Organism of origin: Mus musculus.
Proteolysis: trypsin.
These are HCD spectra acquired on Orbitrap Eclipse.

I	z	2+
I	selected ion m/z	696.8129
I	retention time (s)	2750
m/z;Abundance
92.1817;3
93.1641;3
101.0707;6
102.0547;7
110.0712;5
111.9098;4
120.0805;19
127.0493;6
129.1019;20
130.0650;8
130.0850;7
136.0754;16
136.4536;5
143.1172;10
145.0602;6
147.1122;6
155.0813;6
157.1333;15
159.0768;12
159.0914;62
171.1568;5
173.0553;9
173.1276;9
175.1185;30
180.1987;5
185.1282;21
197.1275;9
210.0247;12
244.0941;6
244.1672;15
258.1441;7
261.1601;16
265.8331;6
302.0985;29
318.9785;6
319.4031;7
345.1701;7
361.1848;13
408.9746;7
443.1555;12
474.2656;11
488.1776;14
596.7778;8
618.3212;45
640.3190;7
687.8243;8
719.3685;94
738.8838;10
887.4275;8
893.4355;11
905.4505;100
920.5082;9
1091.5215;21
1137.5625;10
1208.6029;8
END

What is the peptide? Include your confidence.
DGEWWTGSIGER
ID confidence: 0.99

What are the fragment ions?
| m/z | ion |
|---|---|
| 905.45 | y_8 |
| 719.37 | y_7 |
| 159.09 | immonium W |
| 618.32 | y_6 |
| 175.12 | y_1 |
| 302.10 | b_3 |
| 1091.52 | y_9 |
| 488.18 | b_4 |
| 361.18 | y_3 |
| 159.08 | int TG |
| 474.27 | y_4 |
| 173.06 | b_2 |
| 887.43 | y_8-H2O |
| 102.05 | immonium E |
| 258.14 | int GSI |
| 145.06 | a_2 |

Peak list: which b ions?
b2, b3 and b4.

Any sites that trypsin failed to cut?
The peptide contains none.

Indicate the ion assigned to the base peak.
Assignment for m/z 905.4505: y_8, i.e. the last 8 residues (WTGSIGER), charge 1+.

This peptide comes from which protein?
Intersectin-2 (Itsn2, Q9Z0R6), residues 975 to 986; number of other genes with the same peptide: 1.